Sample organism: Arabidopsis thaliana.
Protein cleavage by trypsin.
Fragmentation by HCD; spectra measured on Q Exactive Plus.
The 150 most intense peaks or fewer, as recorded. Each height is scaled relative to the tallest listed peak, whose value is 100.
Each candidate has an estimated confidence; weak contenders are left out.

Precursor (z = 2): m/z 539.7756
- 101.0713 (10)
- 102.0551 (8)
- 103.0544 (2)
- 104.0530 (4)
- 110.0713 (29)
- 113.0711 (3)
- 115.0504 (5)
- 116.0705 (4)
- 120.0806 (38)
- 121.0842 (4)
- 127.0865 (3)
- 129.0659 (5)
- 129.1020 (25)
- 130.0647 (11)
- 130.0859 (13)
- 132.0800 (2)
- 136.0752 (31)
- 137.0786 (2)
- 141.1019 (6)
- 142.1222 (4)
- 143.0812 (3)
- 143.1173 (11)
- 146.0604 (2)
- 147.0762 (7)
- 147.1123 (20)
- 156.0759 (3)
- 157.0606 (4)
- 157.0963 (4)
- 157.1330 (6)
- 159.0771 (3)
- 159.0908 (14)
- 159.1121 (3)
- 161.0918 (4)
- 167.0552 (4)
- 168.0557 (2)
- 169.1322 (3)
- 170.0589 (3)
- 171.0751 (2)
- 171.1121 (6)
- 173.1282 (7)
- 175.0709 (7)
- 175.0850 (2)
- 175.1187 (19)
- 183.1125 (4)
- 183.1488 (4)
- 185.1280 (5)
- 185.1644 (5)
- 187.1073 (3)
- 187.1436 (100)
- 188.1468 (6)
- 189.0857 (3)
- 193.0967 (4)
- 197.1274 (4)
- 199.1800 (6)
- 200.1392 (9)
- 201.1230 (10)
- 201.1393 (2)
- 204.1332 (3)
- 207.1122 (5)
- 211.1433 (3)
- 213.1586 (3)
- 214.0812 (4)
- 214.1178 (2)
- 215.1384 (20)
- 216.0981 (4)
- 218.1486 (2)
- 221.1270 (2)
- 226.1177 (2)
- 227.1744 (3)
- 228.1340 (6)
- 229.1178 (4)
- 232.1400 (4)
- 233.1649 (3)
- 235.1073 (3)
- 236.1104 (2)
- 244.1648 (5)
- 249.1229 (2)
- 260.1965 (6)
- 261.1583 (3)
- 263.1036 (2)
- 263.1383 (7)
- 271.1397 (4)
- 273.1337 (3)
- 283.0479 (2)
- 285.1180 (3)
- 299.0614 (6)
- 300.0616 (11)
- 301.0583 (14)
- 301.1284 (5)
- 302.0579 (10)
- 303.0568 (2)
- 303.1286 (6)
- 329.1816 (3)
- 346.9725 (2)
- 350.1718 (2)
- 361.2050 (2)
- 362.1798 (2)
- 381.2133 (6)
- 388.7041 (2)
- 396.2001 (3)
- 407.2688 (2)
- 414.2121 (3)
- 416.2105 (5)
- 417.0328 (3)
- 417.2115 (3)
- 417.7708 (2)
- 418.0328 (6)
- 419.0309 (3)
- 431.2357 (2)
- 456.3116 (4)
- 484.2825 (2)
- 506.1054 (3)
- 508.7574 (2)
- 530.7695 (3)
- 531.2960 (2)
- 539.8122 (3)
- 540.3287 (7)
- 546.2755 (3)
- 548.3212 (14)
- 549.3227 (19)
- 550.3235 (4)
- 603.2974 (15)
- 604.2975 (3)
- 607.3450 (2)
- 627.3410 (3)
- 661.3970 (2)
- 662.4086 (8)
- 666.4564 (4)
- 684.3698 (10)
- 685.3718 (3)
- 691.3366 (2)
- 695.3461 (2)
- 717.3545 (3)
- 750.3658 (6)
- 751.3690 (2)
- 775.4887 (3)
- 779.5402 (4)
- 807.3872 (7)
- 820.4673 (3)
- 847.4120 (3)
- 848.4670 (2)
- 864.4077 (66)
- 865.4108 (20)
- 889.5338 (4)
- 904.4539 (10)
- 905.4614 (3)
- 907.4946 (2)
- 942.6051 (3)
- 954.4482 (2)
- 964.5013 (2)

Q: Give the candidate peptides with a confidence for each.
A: TLGGFGAWNR (99%)

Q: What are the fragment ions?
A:
ion	m/z
y1	175.1187
y4	546.2755
y5	603.2974
y6	750.3658
y7	807.3872
y8	864.4077
b2	215.1384
b4	329.1816
b2-H2O	197.1274
a2	187.1436
a3	244.1648
prec-H2O²⁺	530.7695
internal-LGG	228.1340
F immonium	120.0806
W immonium	159.0908
F immonium M+1	121.0842
a2 M+1	188.1468
y5 M+1	604.2975
y6 M+1	751.3690
y8 M+1	865.4108

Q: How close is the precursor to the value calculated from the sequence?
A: Using the theoretical m/z of 539.7751, one obtains an error of +1.0 ppm.

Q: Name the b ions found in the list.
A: b2 and b4.

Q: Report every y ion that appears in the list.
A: y1, y4, y5, y6, y7 and y8.

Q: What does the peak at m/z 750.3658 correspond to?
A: The peak at m/z 750.3658 is the ion y6, which here means the last 6 residues (FGAWNR), charge 1+.